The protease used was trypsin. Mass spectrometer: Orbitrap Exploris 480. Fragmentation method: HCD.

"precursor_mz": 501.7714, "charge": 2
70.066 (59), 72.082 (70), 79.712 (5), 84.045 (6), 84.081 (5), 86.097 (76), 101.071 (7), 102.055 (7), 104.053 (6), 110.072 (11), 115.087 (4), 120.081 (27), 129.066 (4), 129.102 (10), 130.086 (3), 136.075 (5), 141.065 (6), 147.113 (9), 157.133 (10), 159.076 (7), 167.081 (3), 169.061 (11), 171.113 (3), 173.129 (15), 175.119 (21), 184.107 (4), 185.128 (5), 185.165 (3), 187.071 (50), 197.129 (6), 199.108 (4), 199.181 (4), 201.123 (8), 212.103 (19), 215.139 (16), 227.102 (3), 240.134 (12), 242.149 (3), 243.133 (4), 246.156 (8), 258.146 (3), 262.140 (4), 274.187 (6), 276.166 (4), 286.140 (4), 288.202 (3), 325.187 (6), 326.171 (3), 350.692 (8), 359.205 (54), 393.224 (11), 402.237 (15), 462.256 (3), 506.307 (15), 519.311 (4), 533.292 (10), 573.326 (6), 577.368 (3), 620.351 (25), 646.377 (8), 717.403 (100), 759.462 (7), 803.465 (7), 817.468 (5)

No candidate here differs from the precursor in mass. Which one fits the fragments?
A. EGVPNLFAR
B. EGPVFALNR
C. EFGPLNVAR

A, i.e. EGVPNLFAR. How many b and y ions match? 9 for A, 3 for B and 2 for C.

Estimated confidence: 0.99
Fragment matches:
  70.066 P immonium
  72.082 V immonium
  84.045 E-H2O immonium
  86.097 L/I immonium
  102.055 a(1)
  120.081 F immonium
  159.076 a(2)
  169.061 b(2)-H2O
  175.119 y(1)
  184.107 internal PN-CO
  187.071 b(2)
  197.129 internal VP
  212.103 internal PN
  246.156 y(2)
  258.146 a(3)
  286.140 b(3)
  325.187 internal PNL
  350.692 y(6)-NH3^2+
  359.205 y(6)^2+
  393.224 y(3)
  506.307 y(4)
  620.351 y(5)
  717.403 y(6)
Probable co-eluting peptide: EIILASLDK (2+), giving y(1) 147.113, b(2) 243.133, y(2) 262.140, y(4) 462.256, y(5) 533.292, y(6) 646.377, y(7) 759.462